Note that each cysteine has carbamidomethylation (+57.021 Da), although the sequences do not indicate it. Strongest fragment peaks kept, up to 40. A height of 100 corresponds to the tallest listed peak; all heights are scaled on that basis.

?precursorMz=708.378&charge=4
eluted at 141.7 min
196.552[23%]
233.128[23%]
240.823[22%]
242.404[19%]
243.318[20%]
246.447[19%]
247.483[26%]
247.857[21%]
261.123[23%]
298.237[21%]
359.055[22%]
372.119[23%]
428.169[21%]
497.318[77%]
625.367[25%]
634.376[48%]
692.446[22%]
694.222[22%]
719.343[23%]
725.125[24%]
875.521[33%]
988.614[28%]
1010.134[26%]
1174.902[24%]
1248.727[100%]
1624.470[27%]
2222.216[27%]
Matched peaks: 1248.727 (y10) | 497.318 (y4) | 634.376 (y5) | 875.521 (y7) | 988.614 (y8)
Leading candidate: SVIYDWVHWDPALPYIQIHPRPK
Reliability: uncertain
Could also be: n/a

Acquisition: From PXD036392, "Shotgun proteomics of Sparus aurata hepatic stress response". Sample organism: Sparus aurata. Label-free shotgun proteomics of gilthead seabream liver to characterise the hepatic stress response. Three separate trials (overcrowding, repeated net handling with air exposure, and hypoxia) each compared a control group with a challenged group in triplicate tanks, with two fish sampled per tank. The sample: material: liver; trial: overcrowding; time: 54 days. Protease for the digest: trypsin. Measurements were performed with Q Exactive as the instrument.